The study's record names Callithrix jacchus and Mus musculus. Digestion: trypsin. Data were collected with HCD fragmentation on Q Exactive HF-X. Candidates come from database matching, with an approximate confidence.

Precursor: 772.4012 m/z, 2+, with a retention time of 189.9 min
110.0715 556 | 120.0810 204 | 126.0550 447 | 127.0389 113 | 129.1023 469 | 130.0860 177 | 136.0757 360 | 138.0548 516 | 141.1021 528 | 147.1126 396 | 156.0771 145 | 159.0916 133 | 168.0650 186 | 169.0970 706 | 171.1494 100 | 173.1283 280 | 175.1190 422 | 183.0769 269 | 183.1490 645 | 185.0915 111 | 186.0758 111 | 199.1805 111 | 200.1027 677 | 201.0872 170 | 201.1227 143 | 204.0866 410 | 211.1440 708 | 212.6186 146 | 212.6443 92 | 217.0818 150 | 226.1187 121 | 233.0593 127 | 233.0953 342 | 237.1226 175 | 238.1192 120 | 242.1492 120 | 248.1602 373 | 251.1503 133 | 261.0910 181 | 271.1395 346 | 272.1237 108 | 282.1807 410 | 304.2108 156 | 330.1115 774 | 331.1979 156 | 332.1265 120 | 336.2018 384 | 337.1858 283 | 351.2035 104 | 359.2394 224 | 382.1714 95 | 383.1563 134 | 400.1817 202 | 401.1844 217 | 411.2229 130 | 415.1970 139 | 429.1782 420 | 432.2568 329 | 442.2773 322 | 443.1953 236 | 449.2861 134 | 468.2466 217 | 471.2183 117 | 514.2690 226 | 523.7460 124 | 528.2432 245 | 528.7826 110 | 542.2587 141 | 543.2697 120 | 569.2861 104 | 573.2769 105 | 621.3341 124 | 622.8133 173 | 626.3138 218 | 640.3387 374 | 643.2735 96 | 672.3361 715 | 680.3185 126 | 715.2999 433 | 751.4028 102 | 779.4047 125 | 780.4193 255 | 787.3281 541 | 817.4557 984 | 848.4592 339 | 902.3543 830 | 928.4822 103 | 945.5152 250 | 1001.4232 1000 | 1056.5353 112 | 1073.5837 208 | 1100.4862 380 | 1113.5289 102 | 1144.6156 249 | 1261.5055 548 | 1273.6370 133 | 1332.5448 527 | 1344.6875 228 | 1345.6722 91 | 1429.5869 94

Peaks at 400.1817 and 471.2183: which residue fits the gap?
The peaks are 71.0366 apart, matching alanine (A) with residue mass 71.0371.

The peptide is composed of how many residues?
14 residues.

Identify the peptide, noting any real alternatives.
* AQAEAQQPVFDALR	90%

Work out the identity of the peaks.
120.0810 = imm(F); 175.1190 = y1; 183.0769 = b2-NH3; 200.1027 = b2; 271.1395 = b3; 359.2394 = y3; 382.1714 = b4-H2O; 383.1563 = b4-NH3; 400.1817 = b4; 471.2183 = b5; 621.3341 = y5; 817.4557 = y7; 928.4822 = y8-NH3; 945.5152 = y8; 1056.5353 = y9-NH3; 1144.6156 = y10; 1344.6875 = y12
Looks chimeric with: LPAC(+58.01)VVDC(+58.01)GTGYTK, 2+, precursor 771.84. Ions: 147.1126 = y1; 211.1440 = b2; 248.1602 = y2; 282.1807 = b3; 411.2229 = y3; 443.1953 = b4; 468.2466 = y4; 626.3138 = y6; 787.3281 = y7; 902.3543 = y8; 1001.4232 = y9; 1100.4862 = y10; 1261.5055 = y11; 1332.5448 = y12; 1429.5869 = y13